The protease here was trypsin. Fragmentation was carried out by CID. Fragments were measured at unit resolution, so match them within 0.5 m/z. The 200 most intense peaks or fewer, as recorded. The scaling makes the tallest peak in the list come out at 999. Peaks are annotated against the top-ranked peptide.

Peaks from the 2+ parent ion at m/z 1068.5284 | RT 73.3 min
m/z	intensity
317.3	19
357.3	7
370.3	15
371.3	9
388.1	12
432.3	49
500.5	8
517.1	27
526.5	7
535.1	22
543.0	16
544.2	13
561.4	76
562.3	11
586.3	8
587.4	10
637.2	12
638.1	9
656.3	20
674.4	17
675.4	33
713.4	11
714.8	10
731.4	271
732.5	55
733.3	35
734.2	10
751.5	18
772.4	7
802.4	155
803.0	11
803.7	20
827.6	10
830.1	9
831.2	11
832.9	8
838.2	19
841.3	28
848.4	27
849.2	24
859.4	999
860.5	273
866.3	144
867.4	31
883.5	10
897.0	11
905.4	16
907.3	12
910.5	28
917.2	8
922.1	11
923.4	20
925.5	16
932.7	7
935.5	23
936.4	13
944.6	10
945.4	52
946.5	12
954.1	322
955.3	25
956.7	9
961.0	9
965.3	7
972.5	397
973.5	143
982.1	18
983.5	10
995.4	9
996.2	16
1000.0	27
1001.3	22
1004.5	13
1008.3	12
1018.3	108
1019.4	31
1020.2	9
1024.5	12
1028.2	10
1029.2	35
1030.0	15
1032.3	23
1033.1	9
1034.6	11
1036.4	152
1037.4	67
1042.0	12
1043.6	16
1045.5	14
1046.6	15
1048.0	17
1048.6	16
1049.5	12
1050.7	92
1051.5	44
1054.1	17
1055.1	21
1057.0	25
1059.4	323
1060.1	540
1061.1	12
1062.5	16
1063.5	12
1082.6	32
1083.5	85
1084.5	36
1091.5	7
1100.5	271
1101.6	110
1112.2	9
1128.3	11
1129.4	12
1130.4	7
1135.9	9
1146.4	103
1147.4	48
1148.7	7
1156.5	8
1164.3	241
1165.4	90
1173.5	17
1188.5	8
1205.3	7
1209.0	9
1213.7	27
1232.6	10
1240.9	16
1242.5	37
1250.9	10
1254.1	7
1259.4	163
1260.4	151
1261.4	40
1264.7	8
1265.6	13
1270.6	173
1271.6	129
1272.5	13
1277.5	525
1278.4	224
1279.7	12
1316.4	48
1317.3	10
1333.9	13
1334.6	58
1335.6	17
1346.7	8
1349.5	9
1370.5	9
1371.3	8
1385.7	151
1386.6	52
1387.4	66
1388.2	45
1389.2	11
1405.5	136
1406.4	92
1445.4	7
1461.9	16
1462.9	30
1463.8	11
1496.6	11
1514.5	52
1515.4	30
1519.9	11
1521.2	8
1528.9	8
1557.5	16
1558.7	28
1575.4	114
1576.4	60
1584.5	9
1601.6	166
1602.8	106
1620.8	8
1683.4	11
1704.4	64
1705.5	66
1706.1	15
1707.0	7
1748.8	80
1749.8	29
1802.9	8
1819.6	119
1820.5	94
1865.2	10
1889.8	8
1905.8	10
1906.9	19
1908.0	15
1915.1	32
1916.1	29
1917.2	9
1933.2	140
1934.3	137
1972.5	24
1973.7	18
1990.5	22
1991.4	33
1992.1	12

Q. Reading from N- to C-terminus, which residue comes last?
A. Lysine, K.

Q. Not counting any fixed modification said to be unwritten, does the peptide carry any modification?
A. No, none.

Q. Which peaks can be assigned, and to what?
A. 432.3 [y4]; 561.4 [y5 +E]; 731.4 [y7 +GL]; 802.4 [y8 +A]; 859.4 [y9 +G]; 972.5 [y10 +I]; 1100.5 [y11 +Q]; 1213.7 [y12 +L]; 1270.6 [y13 +G]; 1385.7 [y14 +D]; 1514.5 [y15 +E]; 1601.6 [y16 +S]; 1748.8 [y17 +F]; 910.5 [y18++ +A]; 954.1 [y19++ +S]; 535.1 [b5]; 866.3 [b8 +SED]; 1036.4 [b10 +GL]; 1164.3 [b11 +Q]; 1277.5 [b12 +I]; 1334.6 [b13 +G]; 1405.5 [b14 +A]; 656.3 [y6-H2O]; 841.3 [y9-H2O]; 1082.6 [y11-H2O]; 1083.5 [y11-NH3]; 517.1 [b5-H2O]; 848.4 [b8-H2O]; 1018.3 [b10-H2O]; 1146.4 [b11-H2O]; 1259.4 [b12-H2O]; 1316.4 [b13-H2O]; 1387.4 [b14-H2O]; 1558.7 [b16-NH3]; 1819.6 [b18 or y18]; 1059.4 [precursor-H2O++]; 562.3 [y5 isotope]; 732.5 [y7 isotope]; 860.5 [y9 isotope]; 867.4 [b8 isotope]; 973.5 [y10 isotope]; 1037.4 [b10 isotope]; 1084.5 [y11-NH3 isotope]; 1101.6 [y11 isotope]; 1165.4 [b11 isotope]; 1260.4 [b12-H2O isotope]; 1271.6 [y13 isotope]; 1278.4 [b12 isotope]; 1317.3 [b13-H2O isotope]; 1335.6 [b13 isotope]; 1386.6 [y14 isotope]; 1406.4 [b14 isotope]; 1515.4 [y15 isotope]; 1602.8 [y16 isotope]; 1749.8 [y17 isotope]

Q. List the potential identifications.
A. TQSAFSEDGLQIGAGLEDLGK [0.99]

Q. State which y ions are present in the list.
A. y4, y5, y7, y8, y9, y10, y11, y12, y13, y14, y15, y16, y17, y18 and y19.

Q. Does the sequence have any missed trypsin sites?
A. There are none.